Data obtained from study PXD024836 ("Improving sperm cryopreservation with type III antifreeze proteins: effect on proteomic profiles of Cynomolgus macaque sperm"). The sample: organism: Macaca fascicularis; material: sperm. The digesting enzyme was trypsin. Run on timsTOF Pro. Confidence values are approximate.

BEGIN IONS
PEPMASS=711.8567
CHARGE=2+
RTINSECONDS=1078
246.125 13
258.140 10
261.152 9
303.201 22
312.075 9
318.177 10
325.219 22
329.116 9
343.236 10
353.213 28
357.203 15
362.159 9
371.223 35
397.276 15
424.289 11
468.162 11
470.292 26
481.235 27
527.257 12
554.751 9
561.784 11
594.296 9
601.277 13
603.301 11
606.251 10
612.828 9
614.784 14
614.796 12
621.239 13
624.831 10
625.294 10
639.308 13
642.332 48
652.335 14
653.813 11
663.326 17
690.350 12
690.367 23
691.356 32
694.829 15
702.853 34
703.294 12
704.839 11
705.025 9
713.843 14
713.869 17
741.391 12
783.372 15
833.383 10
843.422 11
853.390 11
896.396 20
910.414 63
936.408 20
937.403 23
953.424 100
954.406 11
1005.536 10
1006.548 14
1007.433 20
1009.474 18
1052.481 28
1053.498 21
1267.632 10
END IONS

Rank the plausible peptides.
VGTLVGEDK[+43.0058]YGNK [0.90]

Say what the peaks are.
258.14,b3
261.15,y2
318.18,y3
353.21,b4-H2O
371.22,b4
470.29,b5
481.24,y4
625.29,y11-NH3(2+)
652.34,y5
653.81,y12-NH3(2+)
702.85,precursor-H2O(2+)
896.40,y7
936.41,y8-NH3
937.40,y8-NH3 iso1
953.42,y8
1052.48,y9

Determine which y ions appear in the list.
y2, y3, y4, y5, y7, y8 and y9.

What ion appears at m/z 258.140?
Assignment for m/z 258.140: b3, i.e. the first 3 residues (VGT), charge 1+.

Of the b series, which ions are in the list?
b3, b4 and b5.

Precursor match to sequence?
The error is -11.4 ppm relative to the theoretical m/z of 711.8648.